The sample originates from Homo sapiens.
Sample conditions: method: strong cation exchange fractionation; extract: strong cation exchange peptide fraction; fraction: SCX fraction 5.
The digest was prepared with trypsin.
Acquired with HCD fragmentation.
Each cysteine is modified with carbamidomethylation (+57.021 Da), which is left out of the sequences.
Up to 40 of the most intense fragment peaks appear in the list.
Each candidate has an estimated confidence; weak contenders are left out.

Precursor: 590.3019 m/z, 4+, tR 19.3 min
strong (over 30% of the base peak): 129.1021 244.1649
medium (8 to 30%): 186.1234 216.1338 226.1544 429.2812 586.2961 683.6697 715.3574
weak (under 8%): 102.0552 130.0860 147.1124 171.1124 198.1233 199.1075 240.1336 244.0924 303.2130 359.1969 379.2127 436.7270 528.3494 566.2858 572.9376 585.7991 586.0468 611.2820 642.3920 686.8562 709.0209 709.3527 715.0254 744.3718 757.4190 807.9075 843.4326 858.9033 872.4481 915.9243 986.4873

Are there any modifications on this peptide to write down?
Yes. Modification list: deamidation on N14.

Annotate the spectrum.
y1 +K	147.1124
y2 +P	244.1649
y4 +GK	429.2812
y5 +V	528.3494
y6 +N	642.3920
y7 +D	757.4190
y7^2	379.2127
y8 +N[+0.9840]	872.4481
y8^2	436.7270
y9 +N	986.4873
y19^3	715.0254
b2 +SK	216.1338
b10^2	566.2858
b12^2 +IQ	686.8562
b15^2 +NN[+0.9840]D	858.9033
b15^3	572.9376
b16^2 +N	915.9243
y1-H2O	129.1021
y1-NH3	130.0860
y2-H2O	226.1544
b2-H2O	198.1233
b2-NH3	199.1075
p-H2O^4	585.7991
p-NH3^4	586.0468
int(GK)	186.1234
int(DQ)	244.0924
imm. E	102.0552
p-NH3^4 13C	586.2961
y19^3 13C	715.3574

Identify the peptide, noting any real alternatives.
- SKSKDQAEEKIQNN[+0.9840]DNVGKPK - 95%

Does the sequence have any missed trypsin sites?
3, namely after K2, K4 and K10.

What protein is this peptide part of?
Serine/arginine-rich splicing factor 4 (SRSF4, Q08170), residues 267 to 287.

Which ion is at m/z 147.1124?
The ion y1 gives the peak at m/z 147.1124; it corresponds to the last residue (K), charge 1+.

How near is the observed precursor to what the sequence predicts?
m/z (calc) = 590.3028; error = -1.6 ppm.